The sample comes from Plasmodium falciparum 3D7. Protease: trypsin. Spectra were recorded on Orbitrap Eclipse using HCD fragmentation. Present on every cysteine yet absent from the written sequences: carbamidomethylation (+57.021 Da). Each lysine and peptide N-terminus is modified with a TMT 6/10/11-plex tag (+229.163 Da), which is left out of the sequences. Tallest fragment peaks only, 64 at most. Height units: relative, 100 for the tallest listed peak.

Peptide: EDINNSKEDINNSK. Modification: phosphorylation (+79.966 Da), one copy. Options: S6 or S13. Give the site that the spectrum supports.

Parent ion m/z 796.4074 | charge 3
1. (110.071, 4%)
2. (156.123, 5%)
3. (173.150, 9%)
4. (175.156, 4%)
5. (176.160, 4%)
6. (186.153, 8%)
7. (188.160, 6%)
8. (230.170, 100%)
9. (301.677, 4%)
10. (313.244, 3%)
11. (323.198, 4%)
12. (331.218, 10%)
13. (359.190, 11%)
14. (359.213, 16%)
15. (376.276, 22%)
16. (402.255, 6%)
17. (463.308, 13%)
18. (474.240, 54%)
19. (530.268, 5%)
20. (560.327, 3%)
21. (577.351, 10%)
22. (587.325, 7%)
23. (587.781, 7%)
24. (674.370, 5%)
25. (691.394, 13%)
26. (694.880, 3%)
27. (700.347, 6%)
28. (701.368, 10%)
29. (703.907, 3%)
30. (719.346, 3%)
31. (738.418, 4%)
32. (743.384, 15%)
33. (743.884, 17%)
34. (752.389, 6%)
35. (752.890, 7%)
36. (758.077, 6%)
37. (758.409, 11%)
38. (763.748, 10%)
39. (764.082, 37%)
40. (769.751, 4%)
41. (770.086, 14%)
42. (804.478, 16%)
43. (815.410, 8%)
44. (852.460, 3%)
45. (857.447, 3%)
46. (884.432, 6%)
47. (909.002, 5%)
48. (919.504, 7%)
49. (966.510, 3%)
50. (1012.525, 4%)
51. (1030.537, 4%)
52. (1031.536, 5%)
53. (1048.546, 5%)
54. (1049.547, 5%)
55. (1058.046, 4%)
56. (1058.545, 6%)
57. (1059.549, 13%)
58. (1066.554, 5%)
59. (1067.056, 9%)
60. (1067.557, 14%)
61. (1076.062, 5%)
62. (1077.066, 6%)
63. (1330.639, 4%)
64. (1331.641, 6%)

The answer is S6, corresponding to EDINNS(ph)KEDINNSK. S6 accounts for y2 at 463.308, y4 at 691.394 and y5 at 804.478, which S13 cannot do.

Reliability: 0.99
Assignments: 230.17 [tag ion] | 474.24 [b2] | 376.28 [y1] | 743.88 [b9-98^2+ isotope] | 359.21 [b1] | 804.48 [y5] | 743.38 [b9-98^2+] | 463.31 [y2] | 691.39 [y4] | 763.75 [precursor-98^3+] | 331.22 [a1] | 701.37 [b4] | 577.35 [y3] | 815.41 [b5] | 587.33 [b3] | 919.50 [y6] | 884.43 [b6-98] | 674.37 [y4-17] | 1031.54 [y7-18 isotope] | 1049.55 [y7 isotope] | 1048.55 [y7] | 1030.54 [y7-18] | 560.33 [y3-17]